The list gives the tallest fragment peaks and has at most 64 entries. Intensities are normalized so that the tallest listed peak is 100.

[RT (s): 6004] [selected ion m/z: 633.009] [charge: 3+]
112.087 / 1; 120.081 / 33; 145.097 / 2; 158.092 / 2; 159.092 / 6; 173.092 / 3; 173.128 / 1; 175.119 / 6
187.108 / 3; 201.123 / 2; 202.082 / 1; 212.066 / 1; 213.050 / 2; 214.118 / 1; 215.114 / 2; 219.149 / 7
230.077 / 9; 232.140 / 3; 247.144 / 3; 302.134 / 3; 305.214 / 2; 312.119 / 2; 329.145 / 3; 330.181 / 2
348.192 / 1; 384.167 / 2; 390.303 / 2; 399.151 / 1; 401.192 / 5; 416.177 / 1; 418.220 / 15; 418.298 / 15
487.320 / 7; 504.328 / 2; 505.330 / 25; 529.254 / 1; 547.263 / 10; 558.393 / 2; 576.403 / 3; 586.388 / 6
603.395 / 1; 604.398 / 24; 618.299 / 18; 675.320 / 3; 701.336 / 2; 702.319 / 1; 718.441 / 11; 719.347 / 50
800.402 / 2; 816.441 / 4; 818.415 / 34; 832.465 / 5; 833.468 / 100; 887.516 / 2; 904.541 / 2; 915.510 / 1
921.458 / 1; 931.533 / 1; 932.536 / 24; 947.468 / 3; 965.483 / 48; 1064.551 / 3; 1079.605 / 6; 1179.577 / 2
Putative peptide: (tmtpro)-LSVNDVFVTAEWGR [very high, 99%]
Modified residues: a TMTpro tag on the N-terminus | Matched intensity: 95% | Backbone bonds with an ion: 13 of 13 | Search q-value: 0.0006 | Protein match: Peroxiredoxin-5 (Prdx5, A0A0G2JSS8) | Residues: 141-154 | Organism: Rattus norvegicus | Precursor neutral mass: 1896.005 Da
Fragment matches: 175.12 y1 | 232.14 y2 | 418.22 y3 | 547.26 y4 | 618.30 y5 | 719.35 y6 | 818.42 y7 | 965.48 y8 | 1064.55 y9 | 1179.58 y10 | 418.30 b1 | 505.33 b2 | 604.40 b3 | 718.44 b4 | 833.47 b5 | 932.54 b6 | 1079.61 b7 | 158.09 y1-NH3 | 215.11 y2-NH3 | 401.19 y3-NH3 | 529.25 y4-H2O | 701.34 y6-H2O | 702.32 y6-NH3 | 800.40 y7-H2O | 947.47 y8-H2O | 487.32 b2-H2O | 586.39 b3-H2O | 816.44 b5-NH3 | 915.51 b6-NH3 | 390.30 a1 | 576.40 a3 | 904.54 a6 | 145.10 int TA-CO | 173.09 int TA | 173.13 int VT-CO | 187.11 int SV | 201.12 int VT | 202.08 int ND-CO | 214.12 int VN | 219.15 int VF-CO | 230.08 int ND | 247.14 int VF | 302.13 int TAE | 329.15 int VND | 330.18 int FVT-H2O | 348.19 int FVT | 416.18 int SVND | 112.09 immonium R-NH3 | 120.08 immonium F | 159.09 immonium W | 305.21 tag ion

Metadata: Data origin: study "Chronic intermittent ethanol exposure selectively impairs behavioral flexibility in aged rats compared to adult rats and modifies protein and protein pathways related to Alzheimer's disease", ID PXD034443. Derived from Rattus norvegicus. Sample conditions: material: hippocampus; time: young adult (8 weeks old at start); tmt mix: ethanol gavage and water gavage rats; fraction: 8. Protein cleavage by trypsin. The experiment used Q Exactive HF as its mass spectrometer.